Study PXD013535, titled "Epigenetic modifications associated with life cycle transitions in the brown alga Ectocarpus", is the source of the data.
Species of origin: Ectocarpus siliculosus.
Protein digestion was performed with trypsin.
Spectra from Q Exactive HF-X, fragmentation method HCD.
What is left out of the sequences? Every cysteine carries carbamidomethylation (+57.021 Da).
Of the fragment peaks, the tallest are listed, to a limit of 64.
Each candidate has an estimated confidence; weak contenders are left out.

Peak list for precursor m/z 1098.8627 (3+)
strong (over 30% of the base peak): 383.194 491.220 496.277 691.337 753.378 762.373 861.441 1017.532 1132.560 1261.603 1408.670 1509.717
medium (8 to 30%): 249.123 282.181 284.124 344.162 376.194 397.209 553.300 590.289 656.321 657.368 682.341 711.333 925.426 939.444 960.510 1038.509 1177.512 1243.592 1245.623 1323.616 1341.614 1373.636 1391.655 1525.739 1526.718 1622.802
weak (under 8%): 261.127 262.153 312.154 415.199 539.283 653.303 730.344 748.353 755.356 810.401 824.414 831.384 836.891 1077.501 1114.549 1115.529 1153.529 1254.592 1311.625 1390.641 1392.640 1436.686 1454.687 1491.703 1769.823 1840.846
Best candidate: VDPAIGEAGDIDTSLAM(+15.99)LTFEN(+0.98)GVVATVDNSR (very high, 99%)
Mods: oxidation on M17 and deamidation on N22
Mass error: +1.6 ppm
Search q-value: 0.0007
From protein: Inositol 2-dehydrogenase (Esi_0022_0162, D8LIK6)
Protein's organism: Ectocarpus siliculosus
Stretches of unproven order: V1-P3, L15-A16, S31-R32
Ions assigned:
249.123,int TF
261.127,int M(+15.99)L
262.153,y2
282.181,int PAI
284.124,int DPA
312.154,b3
376.194,y3
383.194,b4
397.209,int DPAI
491.220,y4
496.277,b5
539.283,int PAIGEA
553.300,b6
590.289,y5
682.341,b7
691.337,y6
753.378,b8
755.356,y14(2+)
762.373,y7
810.401,b9
861.441,y8
925.426,b10
960.510,y9
1017.532,y10
1038.509,b11
1114.549,y11-18
1115.529,y11-17
1132.560,y11
1153.529,b12
1243.592,y12-18
1254.592,b13
1261.603,y12
1323.616,b14-18
1341.614,b14
1391.655,y13-17
1408.670,y13
1436.686,b15-18
1491.703,y14-18
1509.717,y14
1525.739,b16
1622.802,y15
1769.823,y16